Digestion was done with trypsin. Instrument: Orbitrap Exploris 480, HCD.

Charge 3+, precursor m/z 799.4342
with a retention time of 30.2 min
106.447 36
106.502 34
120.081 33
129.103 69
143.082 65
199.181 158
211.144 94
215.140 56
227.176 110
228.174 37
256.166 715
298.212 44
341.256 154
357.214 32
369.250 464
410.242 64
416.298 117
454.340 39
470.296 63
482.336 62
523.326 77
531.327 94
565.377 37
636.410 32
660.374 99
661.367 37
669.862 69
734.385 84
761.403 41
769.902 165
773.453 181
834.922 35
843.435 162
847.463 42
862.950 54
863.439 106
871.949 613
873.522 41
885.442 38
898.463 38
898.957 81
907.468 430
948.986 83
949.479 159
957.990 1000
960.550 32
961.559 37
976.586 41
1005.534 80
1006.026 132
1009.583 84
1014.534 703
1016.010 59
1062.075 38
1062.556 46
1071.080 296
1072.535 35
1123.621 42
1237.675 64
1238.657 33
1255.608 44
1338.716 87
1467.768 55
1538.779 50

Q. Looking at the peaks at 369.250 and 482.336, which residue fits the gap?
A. With a residue mass of 113.084, leucine or isoleucine (L/I) matches the gap of 113.086.

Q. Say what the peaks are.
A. y3 +RLK (416.298) | y4 +D (531.327) | y5 +E (660.374) | y6 +L (773.453) | y8 +HV (1009.583) | y9 +N (1123.621) | y10 +N (1237.675) | y11 +T (1338.716) | y11^2 (669.862) | y12 +E (1467.768) | y12^2 (734.385) | y13^2 +A (769.902) | y14^2 +F (843.435) | y15^2 +G (871.949) | y16^2 +A (907.468) | y17^2 +T (957.990) | y18^2 +I (1014.534) | y19^2 +I (1071.080) | b2 +AA (143.082) | b3 +I (256.166) | b4 +I (369.250) | b5 +I (482.336) | y1-18 (129.103) | y14-17^2 (834.922) | y15-18^2 (862.950) | y15-17^2 (863.439) | y16-18^2 (898.463) | y16-17^2 (898.957) | y17-18^2 (948.986) | y17-17^2 (949.479) | y18-18^2 (1005.534) | y18-17^2 (1006.026) | y19-18^2 (1062.075) | y19-17^2 (1062.556) | b6-18 (565.377) | b7-18 (636.410) | a3 (228.174) | a4 (341.256) | a5 (454.340) | int II-28 (199.181) | int IT (215.140) | int II (227.176) | int AII (298.212) | F immonium (120.081)

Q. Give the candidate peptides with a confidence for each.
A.
1) AAIIITAGFAETNNHVLEDRLK: high

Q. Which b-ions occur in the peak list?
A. b2, b3, b4 and b5.

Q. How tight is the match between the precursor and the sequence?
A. A theoretical m/z of 799.4359 puts the error at -2.2 ppm.